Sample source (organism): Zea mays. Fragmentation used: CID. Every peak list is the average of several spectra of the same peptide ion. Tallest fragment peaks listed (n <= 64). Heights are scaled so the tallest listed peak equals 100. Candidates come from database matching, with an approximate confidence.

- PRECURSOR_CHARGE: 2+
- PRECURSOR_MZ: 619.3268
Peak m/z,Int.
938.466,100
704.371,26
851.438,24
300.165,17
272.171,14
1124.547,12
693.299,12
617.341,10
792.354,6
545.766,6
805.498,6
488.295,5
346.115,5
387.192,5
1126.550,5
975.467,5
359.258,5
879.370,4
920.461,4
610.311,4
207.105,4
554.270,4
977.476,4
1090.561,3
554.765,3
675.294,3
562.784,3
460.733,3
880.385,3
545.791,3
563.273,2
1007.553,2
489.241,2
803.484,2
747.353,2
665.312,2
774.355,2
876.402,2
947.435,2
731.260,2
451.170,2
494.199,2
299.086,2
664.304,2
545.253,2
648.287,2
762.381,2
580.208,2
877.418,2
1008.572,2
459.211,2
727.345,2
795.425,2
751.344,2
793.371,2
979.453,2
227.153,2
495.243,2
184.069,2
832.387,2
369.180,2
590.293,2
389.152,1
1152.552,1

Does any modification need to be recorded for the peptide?
No, nothing to report.

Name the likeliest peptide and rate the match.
{"LWSFSEELVK": 0.99}

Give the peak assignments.
359.258 is y3; 488.295 is y4; 617.341 is y5; 704.371 is y6; 851.438 is y7; 938.466 is y8; 1124.547 is y9; 562.784 is y9^2; 300.165 is b2; 387.192 is b3; 879.370 is b7; 920.461 is y8-18; 460.733 is y8-18^2; 554.270 is y9-17^2; 369.180 is b3-18; 272.171 is a2; 610.311 is precursor-18^2; 346.115 is int SEE; 451.170 is int SFSE; 554.765 is y9-17^2 iso1; 880.385 is b7 iso1

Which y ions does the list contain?
y3, y4, y5, y6, y7, y8 and y9.